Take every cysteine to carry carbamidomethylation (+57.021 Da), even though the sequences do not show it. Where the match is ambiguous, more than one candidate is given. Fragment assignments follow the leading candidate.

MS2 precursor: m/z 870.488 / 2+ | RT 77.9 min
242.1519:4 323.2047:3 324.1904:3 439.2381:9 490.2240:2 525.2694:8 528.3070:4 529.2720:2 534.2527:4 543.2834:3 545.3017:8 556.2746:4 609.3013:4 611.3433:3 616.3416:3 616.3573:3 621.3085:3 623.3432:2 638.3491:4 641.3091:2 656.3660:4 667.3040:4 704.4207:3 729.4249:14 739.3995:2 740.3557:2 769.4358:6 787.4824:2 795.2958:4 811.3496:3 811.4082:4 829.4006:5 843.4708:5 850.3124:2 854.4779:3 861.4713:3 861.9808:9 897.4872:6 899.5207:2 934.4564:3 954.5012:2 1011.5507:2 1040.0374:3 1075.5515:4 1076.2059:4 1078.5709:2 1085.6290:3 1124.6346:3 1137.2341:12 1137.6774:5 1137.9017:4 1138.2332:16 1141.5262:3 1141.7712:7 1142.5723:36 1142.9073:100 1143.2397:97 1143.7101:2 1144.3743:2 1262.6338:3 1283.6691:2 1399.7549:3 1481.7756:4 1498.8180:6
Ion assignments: 242.15 b2, 323.20 b3-H2O, 324.19 b3-NH3, 525.27 b5-H2O, 543.28 b5, 545.30 y5, 616.34 y6, 638.35 b6-H2O, 656.37 b6, 729.42 y7, 769.44 b7, 843.47 y8, 861.47 precursor-H2O++, 861.98 precursor-NH3++, 897.49 b8, 954.50 y9-NH3, 1011.55 b9, 1124.63 b10, 1399.75 y13, 1481.78 y14-NH3, 1498.82 y14
Top hit: QIVDSILQNIANGNLK, 0.99
Monoisotopic mass: 1738.9577 Da
Share of listed intensity explained: 21%
Cleavages seen: 9 of 15
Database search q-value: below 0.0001
Residues whose order the peaks leave open: Q1-I2, D4-S5, N12-K16

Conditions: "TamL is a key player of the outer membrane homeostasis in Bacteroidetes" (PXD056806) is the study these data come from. Biological source: Flavobacterium johnsoniae. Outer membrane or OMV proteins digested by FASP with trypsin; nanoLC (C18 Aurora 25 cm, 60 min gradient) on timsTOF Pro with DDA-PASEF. Experimental condition: medium: CYE medium. The protease used was trypsin. Instrument | timsTOF Pro.